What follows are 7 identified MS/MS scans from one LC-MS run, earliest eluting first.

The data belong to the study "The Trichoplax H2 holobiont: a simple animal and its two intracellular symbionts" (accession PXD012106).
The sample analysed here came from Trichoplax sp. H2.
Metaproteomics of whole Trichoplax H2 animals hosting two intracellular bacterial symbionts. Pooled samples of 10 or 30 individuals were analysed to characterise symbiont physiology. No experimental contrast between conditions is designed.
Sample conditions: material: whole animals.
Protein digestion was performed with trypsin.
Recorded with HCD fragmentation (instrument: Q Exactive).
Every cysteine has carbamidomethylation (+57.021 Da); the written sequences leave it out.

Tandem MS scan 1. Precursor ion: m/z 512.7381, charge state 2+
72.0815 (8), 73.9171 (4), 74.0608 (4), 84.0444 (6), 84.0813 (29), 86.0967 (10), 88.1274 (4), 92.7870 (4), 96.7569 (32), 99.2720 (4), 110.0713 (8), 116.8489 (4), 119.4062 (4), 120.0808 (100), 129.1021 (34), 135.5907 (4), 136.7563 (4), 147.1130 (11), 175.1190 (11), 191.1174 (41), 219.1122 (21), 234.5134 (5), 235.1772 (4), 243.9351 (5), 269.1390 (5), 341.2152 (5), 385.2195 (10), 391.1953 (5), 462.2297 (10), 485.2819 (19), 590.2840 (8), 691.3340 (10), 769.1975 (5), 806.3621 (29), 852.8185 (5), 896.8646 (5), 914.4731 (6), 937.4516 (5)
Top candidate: FADTQASER [99%]
Theoretical neutral mass: 1023.4621 Da
Precursor error: -0.5 ppm
Protein: C2 DOCK-type domain-containing protein (TRIADDRAFT_58664, B3S3C0)
Residues whose order the peaks leave open: F1-A2, S7-E8
Fragment ions:
m/z 120.08: imm F
m/z 191.12: a_2
m/z 806.36: y_7
m/z 219.11: b_2
m/z 175.12: y_1
m/z 462.23: y_4
m/z 691.33: y_6
m/z 590.28: y_5
m/z 84.04: imm E-H2O
m/z 391.20: y_3
m/z 74.06: imm T

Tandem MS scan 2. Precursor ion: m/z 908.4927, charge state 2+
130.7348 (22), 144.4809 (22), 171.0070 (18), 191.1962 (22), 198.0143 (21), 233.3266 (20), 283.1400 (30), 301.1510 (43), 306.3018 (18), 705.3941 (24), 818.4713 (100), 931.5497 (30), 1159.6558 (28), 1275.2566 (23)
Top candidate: ATQLENDLILTTNNKK [90%]
Theoretical neutral mass: 1814.9738 Da
Precursor error: -1.6 ppm
Protein: Tropomyosin (TRIADDRAFT_60383, B3S827)
Residues whose order the peaks leave open: A1-Q3, L4-N6, D7-L8, T11-K16
Fragment ions:
m/z 818.47: y_7
m/z 301.15: b_3
m/z 283.14: b_3-H2O
m/z 931.55: y_8
m/z 1159.66: y_10
m/z 705.39: y_6

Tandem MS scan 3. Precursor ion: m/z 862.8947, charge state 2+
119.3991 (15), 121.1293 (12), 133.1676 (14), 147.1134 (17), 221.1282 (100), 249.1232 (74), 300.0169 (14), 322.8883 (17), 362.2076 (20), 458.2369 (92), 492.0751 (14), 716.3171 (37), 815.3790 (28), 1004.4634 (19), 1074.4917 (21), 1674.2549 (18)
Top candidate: TFLCEASTVEEPGER [90%]
Theoretical neutral mass: 1723.7723 Da
Precursor error: +1.5 ppm
Protein: Ras-GAP domain-containing protein (TRIADDRAFT_37304, B3RR54)
Residues whose order the peaks leave open: T1-F2, C4-E5, A6-T8, P12-R15
Fragment ions:
m/z 221.13: a_2
m/z 458.24: y_4
m/z 249.12: b_2
m/z 716.32: y_6
m/z 815.38: y_7
m/z 1074.49: y_10
m/z 362.21: b_3

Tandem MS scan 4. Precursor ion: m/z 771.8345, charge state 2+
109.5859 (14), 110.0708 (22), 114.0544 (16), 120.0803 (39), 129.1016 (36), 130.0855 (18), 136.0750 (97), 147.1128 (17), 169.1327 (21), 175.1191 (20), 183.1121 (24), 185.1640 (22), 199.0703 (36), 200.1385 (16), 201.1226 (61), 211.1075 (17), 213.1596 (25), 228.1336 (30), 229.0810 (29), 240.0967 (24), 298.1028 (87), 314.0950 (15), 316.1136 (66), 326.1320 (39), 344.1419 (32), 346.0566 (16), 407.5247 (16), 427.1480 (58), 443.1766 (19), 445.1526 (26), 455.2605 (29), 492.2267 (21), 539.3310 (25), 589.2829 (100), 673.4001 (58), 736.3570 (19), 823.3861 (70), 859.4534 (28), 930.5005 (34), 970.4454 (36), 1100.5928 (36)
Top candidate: [+42.0106]-ADSEQFSFPSEEK [99%]
Theoretical neutral mass: 1541.6522 Da
Precursor error: +1.5 ppm
Protein: isoleucine--tRNA ligase (TRIADDRAFT_25814, B3RWY6)
Residues whose order the peaks leave open: S10-E12
Fragment ions:
m/z 589.28: y_5
m/z 298.10: b_3-H2O
m/z 823.39: y_7
m/z 316.11: b_3
m/z 427.15: b_4-H2O
m/z 120.08: imm F
m/z 970.45: y_8
m/z 129.10: y_1-H2O
m/z 229.08: b_2
m/z 445.15: b_4
m/z 492.23: y_4
m/z 443.18: int. PSEE
m/z 736.36: y_6
m/z 130.09: y_1-NH3
m/z 147.11: y_1
m/z 114.05: b_1

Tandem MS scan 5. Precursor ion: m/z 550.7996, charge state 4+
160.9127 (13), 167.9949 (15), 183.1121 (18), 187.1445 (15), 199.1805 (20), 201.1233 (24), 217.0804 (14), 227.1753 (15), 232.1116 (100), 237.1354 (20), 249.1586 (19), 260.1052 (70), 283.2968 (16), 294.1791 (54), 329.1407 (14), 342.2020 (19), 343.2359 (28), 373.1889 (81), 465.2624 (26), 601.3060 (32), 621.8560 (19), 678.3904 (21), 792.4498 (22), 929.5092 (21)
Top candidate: CVIIDLDETLVHSSFKPVK [90%]
Theoretical neutral mass: 2199.1609 Da
Precursor error: +3.8 ppm
Protein: protein-serine/threonine phosphatase (TRIADDRAFT_15923, B3RS78)
Residues whose order the peaks leave open: C1-V2, I4-D5, L6-E8, T9-V11, S13-K16, P17-K19
Fragment ions:
m/z 232.11: a_2
m/z 373.19: b_3
m/z 260.11: b_2
m/z 601.31: b_5
m/z 343.24: y_3
m/z 465.26: y_8^2
m/z 792.45: y_7
m/z 929.51: y_8
m/z 199.18: int. II-CO
m/z 237.14: int. VH
m/z 621.86: y_11^2
m/z 342.20: int. IID
m/z 227.18: int. II

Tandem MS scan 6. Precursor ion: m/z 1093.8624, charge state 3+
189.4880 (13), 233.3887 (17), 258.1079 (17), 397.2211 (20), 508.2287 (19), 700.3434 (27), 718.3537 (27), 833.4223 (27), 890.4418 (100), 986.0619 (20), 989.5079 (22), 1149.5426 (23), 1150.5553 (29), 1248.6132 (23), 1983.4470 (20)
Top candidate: YWGTPIPLWVSEDMQEVVCVGSIDELEK [90%]
Theoretical neutral mass: 3278.5516 Da
Precursor error: +4.2 ppm
Protein: isoleucine--tRNA ligase (TRIADDRAFT_25814, B3RWY6)
Residues whose order the peaks leave open: Y1-I6, P7-V17, S22-K28
Fragment ions:
m/z 890.44: y_8
m/z 1150.56: y_10+i
m/z 700.34: b_6-H2O
m/z 718.35: b_6
m/z 833.42: y_7
m/z 1248.61: y_11
m/z 1149.54: y_10
m/z 989.51: y_9
m/z 397.22: int. PLW
m/z 258.11: int. QE

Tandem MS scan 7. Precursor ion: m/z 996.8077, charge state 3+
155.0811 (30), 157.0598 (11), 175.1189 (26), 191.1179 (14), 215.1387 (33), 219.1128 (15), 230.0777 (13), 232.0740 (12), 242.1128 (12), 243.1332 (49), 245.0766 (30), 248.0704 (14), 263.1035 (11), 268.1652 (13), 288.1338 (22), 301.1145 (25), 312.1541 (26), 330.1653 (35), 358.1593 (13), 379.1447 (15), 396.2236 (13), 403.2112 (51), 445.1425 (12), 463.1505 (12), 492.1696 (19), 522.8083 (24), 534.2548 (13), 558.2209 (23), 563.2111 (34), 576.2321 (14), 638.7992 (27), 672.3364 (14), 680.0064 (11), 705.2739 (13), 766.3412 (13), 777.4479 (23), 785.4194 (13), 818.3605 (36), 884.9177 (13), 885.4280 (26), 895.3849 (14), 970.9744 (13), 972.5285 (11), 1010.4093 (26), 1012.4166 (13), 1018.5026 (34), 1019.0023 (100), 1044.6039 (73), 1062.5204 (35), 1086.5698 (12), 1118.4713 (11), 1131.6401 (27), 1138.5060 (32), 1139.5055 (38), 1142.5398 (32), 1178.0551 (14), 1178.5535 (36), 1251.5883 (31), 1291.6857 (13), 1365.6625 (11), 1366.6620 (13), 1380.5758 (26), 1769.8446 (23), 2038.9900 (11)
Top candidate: LESMDEIANDFDVFACSPGLGAFELLK [90%]
Theoretical neutral mass: 2987.3933 Da
Precursor error: +2.7 ppm
Protein: FAD dependent oxidoreductase domain-containing protein (TRIADDRAFT_64116, B3S2T6)
Residues whose order the peaks leave open: L1-E2, M4-D5, A8-D10, F11-D12, V13-C16, P18-L20, G21-K27
Fragment ions:
m/z 1044.60: y_10
m/z 243.13: b_2
m/z 818.36: b_7
m/z 330.17: b_3
m/z 215.14: a_2
m/z 1131.64: y_11
m/z 312.15: b_3-H2O
m/z 1380.58: b_12
m/z 301.11: int. AND
m/z 522.81: y_10^2
m/z 777.45: y_7
m/z 558.22: b_5-H2O
m/z 492.17: int. NDFD
m/z 379.14: int. FAC
m/z 576.23: b_5
m/z 358.16: int. DEI
m/z 705.27: b_6
m/z 396.22: int. PGLGA
m/z 268.17: int. PGL
m/z 463.15: int. ESMD
m/z 242.11: int. SPG
m/z 1118.47: b_10